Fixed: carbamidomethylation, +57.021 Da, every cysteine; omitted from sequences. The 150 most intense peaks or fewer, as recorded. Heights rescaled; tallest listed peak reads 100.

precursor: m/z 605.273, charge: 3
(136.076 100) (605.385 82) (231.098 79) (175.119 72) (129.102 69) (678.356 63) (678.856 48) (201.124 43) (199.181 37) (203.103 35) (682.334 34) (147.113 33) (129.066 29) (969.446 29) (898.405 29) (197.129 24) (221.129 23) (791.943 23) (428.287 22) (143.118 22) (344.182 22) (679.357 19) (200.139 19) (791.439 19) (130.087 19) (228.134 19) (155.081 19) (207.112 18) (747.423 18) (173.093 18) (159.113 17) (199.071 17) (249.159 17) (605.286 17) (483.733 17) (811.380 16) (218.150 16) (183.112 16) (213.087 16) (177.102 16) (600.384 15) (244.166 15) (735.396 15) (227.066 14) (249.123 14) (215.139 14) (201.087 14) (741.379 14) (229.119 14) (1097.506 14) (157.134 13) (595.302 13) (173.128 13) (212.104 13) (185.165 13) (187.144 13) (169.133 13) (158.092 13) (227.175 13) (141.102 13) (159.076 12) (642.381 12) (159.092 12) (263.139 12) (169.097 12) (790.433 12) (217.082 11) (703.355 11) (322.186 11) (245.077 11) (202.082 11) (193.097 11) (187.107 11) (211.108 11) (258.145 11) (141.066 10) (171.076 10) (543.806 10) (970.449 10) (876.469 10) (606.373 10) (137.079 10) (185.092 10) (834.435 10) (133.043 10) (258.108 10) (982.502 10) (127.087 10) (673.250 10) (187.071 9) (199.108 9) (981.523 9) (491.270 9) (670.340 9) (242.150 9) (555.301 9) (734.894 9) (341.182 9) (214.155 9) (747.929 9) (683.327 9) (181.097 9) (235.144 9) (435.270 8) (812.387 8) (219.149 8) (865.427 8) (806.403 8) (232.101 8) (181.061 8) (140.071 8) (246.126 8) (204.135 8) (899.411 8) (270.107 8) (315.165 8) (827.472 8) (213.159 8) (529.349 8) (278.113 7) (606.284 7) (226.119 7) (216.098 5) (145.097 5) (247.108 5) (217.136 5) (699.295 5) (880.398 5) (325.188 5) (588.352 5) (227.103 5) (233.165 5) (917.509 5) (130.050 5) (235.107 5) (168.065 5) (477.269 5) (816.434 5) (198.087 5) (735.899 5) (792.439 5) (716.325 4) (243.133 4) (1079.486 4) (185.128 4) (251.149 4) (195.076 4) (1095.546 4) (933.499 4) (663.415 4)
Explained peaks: 175.119: y1 | 322.186: y2 | 435.270: y3 | 595.302: y4 | 682.334: y5 | 811.380: y6 | 898.405: y7 | 969.446: y8 | 1097.506: y9 | 129.066: b2 | 258.108: b3 | 158.092: y1-NH3 | 880.398: y7-H2O | 1079.486: y9-H2O | 699.295: b8-H2O | 133.043: imm C(cam) | 812.387: y6 isotope | 899.411: y7 isotope | 970.449: y8 isotope
Interpretation: GAEDGTSVQASESCLFR 0.99
Formula: C73H116N22O30S | Share of listed intensity explained: 15% | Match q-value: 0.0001 | From protein: NPC intracellular cholesterol transporter 1 (NPC1, O15118) | Organism: Homo sapiens | Stretches of unproven order: G1-A2, D4-V8

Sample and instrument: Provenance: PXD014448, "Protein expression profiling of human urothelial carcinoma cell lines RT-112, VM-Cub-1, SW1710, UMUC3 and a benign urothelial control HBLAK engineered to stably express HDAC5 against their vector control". The sample derives from Homo sapiens. Protein digestion was performed with trypsin. Data were collected with HCD fragmentation on Q Exactive.